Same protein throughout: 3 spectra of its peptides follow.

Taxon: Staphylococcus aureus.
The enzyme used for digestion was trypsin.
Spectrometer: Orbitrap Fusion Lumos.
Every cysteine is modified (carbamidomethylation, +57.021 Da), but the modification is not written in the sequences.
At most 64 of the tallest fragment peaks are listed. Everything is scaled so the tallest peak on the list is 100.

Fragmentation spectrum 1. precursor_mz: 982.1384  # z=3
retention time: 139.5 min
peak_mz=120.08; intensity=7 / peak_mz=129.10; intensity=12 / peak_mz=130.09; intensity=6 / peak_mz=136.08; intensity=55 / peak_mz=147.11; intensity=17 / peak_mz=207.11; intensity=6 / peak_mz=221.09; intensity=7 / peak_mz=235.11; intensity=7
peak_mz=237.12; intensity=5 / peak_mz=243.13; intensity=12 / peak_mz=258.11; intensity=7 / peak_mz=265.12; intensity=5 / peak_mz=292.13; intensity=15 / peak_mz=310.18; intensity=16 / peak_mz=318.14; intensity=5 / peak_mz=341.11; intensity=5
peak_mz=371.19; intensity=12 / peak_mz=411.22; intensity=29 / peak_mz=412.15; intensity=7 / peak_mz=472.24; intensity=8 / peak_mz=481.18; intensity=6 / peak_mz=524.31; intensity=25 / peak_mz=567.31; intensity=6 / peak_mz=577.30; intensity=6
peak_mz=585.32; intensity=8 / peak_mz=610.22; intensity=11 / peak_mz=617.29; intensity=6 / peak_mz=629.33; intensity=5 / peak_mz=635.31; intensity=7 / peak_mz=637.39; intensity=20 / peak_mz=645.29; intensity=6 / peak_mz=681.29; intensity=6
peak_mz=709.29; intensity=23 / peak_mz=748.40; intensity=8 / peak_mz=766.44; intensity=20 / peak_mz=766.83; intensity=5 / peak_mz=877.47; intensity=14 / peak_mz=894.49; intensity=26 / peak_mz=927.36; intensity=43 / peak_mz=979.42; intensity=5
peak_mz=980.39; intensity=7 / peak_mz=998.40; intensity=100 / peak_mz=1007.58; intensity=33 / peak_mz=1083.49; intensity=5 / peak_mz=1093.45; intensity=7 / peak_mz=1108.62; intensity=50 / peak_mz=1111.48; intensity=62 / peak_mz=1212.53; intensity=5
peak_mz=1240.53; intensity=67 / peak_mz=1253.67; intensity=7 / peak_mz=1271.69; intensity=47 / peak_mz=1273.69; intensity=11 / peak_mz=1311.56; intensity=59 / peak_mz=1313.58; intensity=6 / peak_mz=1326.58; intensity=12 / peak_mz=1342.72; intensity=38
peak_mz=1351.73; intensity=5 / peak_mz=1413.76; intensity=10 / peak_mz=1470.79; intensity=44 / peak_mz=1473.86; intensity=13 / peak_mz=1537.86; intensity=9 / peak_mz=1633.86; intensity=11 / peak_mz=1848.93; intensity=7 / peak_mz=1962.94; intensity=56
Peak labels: 147.11 y1 +K | 310.18 y2 +Y | 411.22 y3 +T | 524.31 y4 +L | 637.39 y5 +I | 766.44 y6 +E | 894.49 y7 +Q | 1007.58 y8 +L | 1108.62 y9 +T | 1271.69 y10 +Y | 1342.72 y11 +A | 1413.76 y12 +A | 1470.79 y13 +G | 1633.86 y14 +Y | 481.18 b4 | 610.22 b5 +E | 709.29 b6 +V | 927.36 b7 +W[Dioxidation] | 998.40 b8 +A | 1111.48 b9 +L | 1240.53 b10 +E | 1311.56 b11 +A | 129.10 y1-H2O | 130.09 y1-NH3 | 877.47 y7-NH3 | 1253.67 y10-H2O | 645.29 b6-CH4SO | 980.39 b8-H2O | 1212.53 a10 | 207.11 internal-AY-CO | 221.09 internal-YG | 235.11 internal-AY | 237.12 internal-YT-CO | 243.13 internal-LE | 258.11 internal-QE | 265.12 internal-YT | 292.13 internal-AYG | 318.14 internal-VW[Dioxidation] | 371.19 internal-LQE | 472.24 internal-TLQE | 120.08 Imm-F | 136.08 Imm-Y
Proposed peptides:
1. FGEM[Oxidation]EVW[Dioxidation]ALEAYGAAYTLQEILTYK - 90%

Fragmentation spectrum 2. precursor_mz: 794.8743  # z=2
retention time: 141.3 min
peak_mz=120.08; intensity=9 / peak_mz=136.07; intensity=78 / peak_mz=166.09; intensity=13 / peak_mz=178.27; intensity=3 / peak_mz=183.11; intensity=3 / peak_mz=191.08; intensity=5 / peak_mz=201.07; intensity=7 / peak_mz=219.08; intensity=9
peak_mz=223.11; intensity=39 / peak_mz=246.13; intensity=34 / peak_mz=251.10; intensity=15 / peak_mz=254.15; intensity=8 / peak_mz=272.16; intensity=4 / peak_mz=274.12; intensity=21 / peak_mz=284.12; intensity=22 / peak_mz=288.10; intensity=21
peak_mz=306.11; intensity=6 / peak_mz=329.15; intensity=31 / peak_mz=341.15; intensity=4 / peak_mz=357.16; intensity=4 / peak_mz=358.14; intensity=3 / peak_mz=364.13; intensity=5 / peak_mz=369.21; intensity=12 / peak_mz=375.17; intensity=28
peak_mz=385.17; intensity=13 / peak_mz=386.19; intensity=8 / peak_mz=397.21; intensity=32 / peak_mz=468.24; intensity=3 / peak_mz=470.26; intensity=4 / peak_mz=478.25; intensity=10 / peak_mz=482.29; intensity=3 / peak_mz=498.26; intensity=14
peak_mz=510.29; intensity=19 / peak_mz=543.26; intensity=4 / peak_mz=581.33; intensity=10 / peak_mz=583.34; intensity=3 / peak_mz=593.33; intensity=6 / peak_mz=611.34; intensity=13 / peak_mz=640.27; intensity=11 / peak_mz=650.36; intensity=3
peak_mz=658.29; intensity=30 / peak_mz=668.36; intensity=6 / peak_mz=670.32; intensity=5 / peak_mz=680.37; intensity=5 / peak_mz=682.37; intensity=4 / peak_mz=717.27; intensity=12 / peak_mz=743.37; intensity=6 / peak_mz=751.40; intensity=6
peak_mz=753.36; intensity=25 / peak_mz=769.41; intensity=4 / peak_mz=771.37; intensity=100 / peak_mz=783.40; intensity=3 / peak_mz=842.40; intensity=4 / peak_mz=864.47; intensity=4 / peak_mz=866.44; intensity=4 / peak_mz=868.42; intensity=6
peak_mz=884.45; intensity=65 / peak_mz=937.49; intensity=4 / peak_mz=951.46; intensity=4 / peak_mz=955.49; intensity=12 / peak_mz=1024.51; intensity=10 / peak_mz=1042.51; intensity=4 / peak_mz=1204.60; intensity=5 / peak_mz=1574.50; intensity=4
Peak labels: 166.09 y1 +F | 329.15 y2 +Y | 274.12 b2 +CI | 375.17 b3 +T | 543.26 b5 +PA | 658.29 b6 +D | 771.37 b7 +I | 884.45 b8 +I | 955.49 b9 +A | 1042.51 b10 +S | 357.16 b3-H2O | 640.27 b6-H2O | 753.36 b7-H2O | 866.44 b8-H2O | 1024.51 b10-H2O | 246.13 a2 | 743.37 a7 | 191.08 internal-SM-CO | 201.07 internal-SM-H2O | 219.08 internal-SM | 223.11 internal-SY-CO | 251.10 internal-SY | 254.15 internal-IAS-H2O | 272.16 internal-IAS | 284.12 internal-PAD | 288.10 internal-SMS-H2O | 306.11 internal-SMS | 385.17 internal-TPAD | 397.21 internal-PADI | 510.29 internal-PADII | 581.33 internal-PADIIA | 120.08 Imm-F | 136.07 Imm-Y
Proposed peptides:
1. CITPADIIASMSYF - 99%

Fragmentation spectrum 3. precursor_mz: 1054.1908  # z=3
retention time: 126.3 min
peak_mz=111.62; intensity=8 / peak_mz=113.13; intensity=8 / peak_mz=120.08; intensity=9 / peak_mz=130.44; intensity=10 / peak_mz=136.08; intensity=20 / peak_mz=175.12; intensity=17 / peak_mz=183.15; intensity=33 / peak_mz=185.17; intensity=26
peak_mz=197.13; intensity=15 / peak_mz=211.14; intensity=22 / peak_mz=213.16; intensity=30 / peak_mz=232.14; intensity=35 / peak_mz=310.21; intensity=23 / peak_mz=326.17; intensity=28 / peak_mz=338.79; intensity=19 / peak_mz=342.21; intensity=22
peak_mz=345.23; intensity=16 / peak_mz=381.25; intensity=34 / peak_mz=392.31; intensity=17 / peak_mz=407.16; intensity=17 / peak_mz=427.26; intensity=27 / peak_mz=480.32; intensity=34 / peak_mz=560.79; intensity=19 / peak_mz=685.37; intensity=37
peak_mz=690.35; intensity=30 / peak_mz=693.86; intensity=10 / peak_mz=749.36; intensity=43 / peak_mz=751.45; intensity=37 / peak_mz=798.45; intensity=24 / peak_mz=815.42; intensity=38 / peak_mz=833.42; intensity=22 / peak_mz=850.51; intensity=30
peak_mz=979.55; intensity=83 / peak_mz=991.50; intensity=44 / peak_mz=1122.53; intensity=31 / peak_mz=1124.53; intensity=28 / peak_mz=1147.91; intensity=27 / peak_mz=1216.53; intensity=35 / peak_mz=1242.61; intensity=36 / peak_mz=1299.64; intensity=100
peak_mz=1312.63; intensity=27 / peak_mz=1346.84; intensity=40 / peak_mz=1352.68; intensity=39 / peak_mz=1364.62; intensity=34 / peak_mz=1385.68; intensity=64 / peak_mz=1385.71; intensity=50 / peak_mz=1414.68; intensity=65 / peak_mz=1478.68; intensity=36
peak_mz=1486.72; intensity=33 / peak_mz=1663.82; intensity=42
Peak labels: 175.12 y1 +R | 232.14 y2 +G | 345.23 y3 +L | 749.36 y7 | 991.50 y9 +EL | 1122.53 y10 +M | 1478.68 y14 | 1312.63 y24++ | 211.14 b2 +PI | 310.21 b3 +V | 381.25 b4 +A | 480.32 b5 +V | 751.45 b8 +GDV | 850.51 b9 +V | 979.55 b10 +E | 1385.71 b13 +YNE | 685.37 y7-CH4SO | 798.45 y8-CH4SO | 1299.64 y13-CH4SO | 183.15 a2 | 407.16 internal-EYN | 427.26 internal-EILA | 136.08 Imm-Y
Proposed peptides:
1. PIVAVGDVVEYNEILADGPSMELGEM[Oxidation]ALGR - 99%

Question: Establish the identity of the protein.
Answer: DNA-directed RNA polymerase subunit beta (rpoB, Q932F8).

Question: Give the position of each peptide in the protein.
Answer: CITPADIIASMSYF (374-387), PIVAVGDVVEYNEILADGPSMELGEMALGR (727-756), FGEMEVWALEAYGAAYTLQEILTYK (1075-1099).

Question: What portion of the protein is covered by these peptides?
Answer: 69 of 1183 residues (6%).